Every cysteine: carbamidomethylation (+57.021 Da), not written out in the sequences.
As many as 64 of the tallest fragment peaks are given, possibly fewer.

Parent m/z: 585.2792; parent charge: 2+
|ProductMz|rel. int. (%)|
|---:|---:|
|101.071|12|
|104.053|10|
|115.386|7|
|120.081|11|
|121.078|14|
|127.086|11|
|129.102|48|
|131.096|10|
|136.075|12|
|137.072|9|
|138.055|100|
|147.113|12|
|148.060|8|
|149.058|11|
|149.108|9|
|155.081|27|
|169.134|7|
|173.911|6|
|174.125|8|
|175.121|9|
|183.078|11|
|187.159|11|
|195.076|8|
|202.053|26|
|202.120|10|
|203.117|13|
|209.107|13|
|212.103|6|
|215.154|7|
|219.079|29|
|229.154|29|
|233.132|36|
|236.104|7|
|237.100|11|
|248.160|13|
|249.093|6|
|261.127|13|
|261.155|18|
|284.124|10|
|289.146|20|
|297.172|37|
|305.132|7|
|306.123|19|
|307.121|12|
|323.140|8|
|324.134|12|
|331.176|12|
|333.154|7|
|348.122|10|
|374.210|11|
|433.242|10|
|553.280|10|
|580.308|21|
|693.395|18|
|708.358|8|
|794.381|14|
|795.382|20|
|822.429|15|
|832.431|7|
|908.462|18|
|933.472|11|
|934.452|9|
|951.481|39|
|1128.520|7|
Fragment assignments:
- 147.113: y1
- 248.160: y2
- 433.242: y4
- 580.308: y5
- 693.395: y6
- 822.429: y7
- 951.481: y8
- 219.079: b2
- 348.122: b3
- 129.102: y1-H2O
- 933.472: y8-H2O
- 934.452: y8-NH3
- 155.081: b2-CH4SO
- 284.124: b3-CH4SO
- 553.280: precursor-CH4SO 2+
- 333.154: internal FGQ
- 101.071: immonium Q
- 104.053: immonium M
- 120.081: immonium F
Top hit: AM(ox)EEIFGQTK (near certain)
Calculated mass: 1168.5434 Da | Precursor mass error: +0.4 ppm | Share of listed intensity explained: 33% | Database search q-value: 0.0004 | Neutral mass: 1168.544 Da | Residues the ladder does not order: A1-M2, G7-Q8

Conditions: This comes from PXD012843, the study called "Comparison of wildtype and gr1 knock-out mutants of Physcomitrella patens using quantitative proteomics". Taxonomy: Physcomitrium patens. Experimental condition: material: protonema; treatment: high light; time: 1 h; mixed genotypes: wild type background (plastid roGFP2 sensor line) and gr1 knockout. The proteins had been digested by trypsin. Acquisition details: instrument Q Exactive, fragmentation HCD.